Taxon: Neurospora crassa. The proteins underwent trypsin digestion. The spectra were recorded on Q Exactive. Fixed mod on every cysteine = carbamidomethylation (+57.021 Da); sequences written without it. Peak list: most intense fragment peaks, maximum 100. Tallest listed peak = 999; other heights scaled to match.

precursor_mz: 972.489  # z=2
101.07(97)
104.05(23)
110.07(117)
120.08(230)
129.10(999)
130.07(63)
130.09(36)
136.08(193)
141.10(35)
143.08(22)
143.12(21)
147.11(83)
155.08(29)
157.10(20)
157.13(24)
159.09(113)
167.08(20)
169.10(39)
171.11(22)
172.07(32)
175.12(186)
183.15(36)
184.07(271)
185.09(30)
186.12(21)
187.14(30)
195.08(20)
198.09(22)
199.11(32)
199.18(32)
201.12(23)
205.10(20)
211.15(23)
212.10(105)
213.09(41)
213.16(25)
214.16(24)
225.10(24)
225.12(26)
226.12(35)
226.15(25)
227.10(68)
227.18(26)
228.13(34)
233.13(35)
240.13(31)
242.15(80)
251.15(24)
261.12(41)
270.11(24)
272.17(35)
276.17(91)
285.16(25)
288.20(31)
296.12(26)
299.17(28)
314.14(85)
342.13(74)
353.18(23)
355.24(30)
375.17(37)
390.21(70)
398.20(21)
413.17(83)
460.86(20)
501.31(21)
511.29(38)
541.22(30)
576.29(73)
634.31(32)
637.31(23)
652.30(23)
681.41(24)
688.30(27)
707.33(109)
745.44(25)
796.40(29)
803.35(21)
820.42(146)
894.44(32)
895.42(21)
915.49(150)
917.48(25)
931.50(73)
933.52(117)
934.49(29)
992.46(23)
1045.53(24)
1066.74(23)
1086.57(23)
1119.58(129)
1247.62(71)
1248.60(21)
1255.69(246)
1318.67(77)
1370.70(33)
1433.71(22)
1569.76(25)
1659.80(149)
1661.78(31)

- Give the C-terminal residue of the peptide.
  Residue: arginine (R).

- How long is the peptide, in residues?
  Residues: 16.

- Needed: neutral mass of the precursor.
  1942.963 Da, which is the difference m/z − 1.00728 multiplied by 2.

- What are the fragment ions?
  175.12 y1 +R, 576.29 y4 +CLQ, 707.33 y5 +M, 820.42 y6 +L, 933.52 y7 +L, 1119.58 y8 +W, 1247.62 y9 +Q, 1318.67 y10 +A, 1433.71 y11 +D, 1659.80 y13 +PE, 894.44 y14^2 +K, 157.10 b2 +GV, 511.29 b5 +KPE, 129.10 a2, 342.13 int PED, 413.17 int PEDA, 101.07 imm Q, 104.05 imm M, 159.09 imm W

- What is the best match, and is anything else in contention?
  GVKPEDAQWLLMCLQR [90%]

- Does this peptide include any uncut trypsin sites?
  Zero.

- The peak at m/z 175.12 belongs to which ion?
  Identity of m/z 175.12: y1 - the last residue (R), charge 1+.

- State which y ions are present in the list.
  y1, y4, y5, y6, y7, y8, y9, y10, y11, y13 and y14.

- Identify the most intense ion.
  The m/z 129.10 peak is a2, meaning the first 2 residues (GV), charge 1+, minus CO.